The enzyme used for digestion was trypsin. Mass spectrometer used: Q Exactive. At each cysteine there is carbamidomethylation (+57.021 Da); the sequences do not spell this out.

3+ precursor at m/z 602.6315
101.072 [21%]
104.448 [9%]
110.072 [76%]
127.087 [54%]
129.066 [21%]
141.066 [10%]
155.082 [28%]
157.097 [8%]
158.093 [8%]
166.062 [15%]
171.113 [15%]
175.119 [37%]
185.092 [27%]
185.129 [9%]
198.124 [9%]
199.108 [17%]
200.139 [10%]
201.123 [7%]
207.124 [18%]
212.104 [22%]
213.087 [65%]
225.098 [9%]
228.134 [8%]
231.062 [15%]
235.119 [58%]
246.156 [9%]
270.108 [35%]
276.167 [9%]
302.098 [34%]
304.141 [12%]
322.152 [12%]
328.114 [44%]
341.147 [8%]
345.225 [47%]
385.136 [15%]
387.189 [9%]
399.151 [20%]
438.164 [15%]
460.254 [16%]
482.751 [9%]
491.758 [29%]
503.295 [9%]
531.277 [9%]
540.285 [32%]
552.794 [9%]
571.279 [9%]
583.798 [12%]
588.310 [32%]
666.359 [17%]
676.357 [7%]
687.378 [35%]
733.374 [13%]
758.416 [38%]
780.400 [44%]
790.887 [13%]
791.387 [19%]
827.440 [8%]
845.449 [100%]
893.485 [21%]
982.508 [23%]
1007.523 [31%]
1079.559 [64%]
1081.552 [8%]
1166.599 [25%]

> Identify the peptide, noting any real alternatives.
AGPDDALSPHSAVQDVAR [99%]

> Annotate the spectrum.
101.072: a2, 110.072: imm. H, 127.087: internal-GP-CO, 129.066: b2, 155.082: internal-GP, 157.097: internal-SP-CO, 158.093: y1-NH3, 171.113: internal-AV, 175.119: y1, 185.092: internal-SP, 185.129: internal-AL, 198.124: a3, 200.139: internal-VQ-CO, 201.123: internal-LS, 207.124: internal-PH-CO, 213.087: internal-PD, 225.098: internal-HS, 228.134: internal-VQ, 231.062: internal-DD, 235.119: internal-PH, 246.156: y2, 270.108: internal-GPD, 302.098: internal-DDA, 304.141: internal-SPH-H2O, 322.152: internal-SPH, 328.114: internal-PDD, 341.147: b4, 345.225: y3, 385.136: internal-GPDD, 387.189: internal-DALS, 399.151: internal-PDDA, 438.164: b5-H2O, 460.254: y4, 482.751: y9-H2O²⁺, 491.758: y9²⁺, 531.277: y10-H2O²⁺, 540.285: y10²⁺, 571.279: y5-NH3, 583.798: y11²⁺, 588.310: y5, 687.378: y6, 733.374: y14²⁺, 758.416: y7, 790.887: y15²⁺, 791.387: y15²⁺ iso1, 827.440: y8-H2O, 845.449: y8, 982.508: y9, 1079.559: y10, 1166.599: y11
Apparently also in the isolation window: TPNLNYNLTR (2+, m/z 603.32): 199.108: b2, 276.167: y2, 503.295: y4, 666.359: y5, 780.400: y6, 893.485: y7, 1007.523: y8